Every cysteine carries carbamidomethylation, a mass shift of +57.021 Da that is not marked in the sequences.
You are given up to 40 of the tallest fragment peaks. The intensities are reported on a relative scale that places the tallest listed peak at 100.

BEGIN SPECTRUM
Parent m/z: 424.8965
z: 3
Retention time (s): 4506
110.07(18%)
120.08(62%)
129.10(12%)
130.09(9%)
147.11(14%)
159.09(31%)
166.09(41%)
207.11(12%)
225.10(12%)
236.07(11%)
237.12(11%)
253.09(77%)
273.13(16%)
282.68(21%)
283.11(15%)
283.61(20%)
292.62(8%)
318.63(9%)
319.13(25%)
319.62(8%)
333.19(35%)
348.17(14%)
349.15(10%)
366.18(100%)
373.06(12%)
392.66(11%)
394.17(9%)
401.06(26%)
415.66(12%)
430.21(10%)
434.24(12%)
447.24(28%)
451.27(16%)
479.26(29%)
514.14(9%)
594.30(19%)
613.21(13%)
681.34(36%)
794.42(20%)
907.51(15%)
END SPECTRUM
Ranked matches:
1. IDHLLSFNWK: 0.99
Modified residues: none
Formula: C61H89N15O15
Calculated monoisotopic mass: 1271.6663 Da
Explained intensity: 65%
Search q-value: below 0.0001
Residues the ladder does not order: I1-H3
Marked peaks: 110.07 immonium H; 120.08 immonium F; 129.10 y1-H2O; 130.09 y1-NH3; 147.11 y1; 159.09 immonium W; 225.10 int DH-CO; 253.09 int DH; 333.19 y2; 348.17 b3-H2O; 349.15 int SFN; 366.18 b3; 430.21 y3-NH3; 447.24 y3; 451.27 a4; 479.26 b4; 594.30 y4; 681.34 y5; 794.42 y6; 907.51 y7

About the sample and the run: Sample origin: Moorella thermoacetica ATCC 39073. The proteins underwent trypsin digestion. Which instrument and fragmentation? Orbitrap Fusion Lumos and HCD.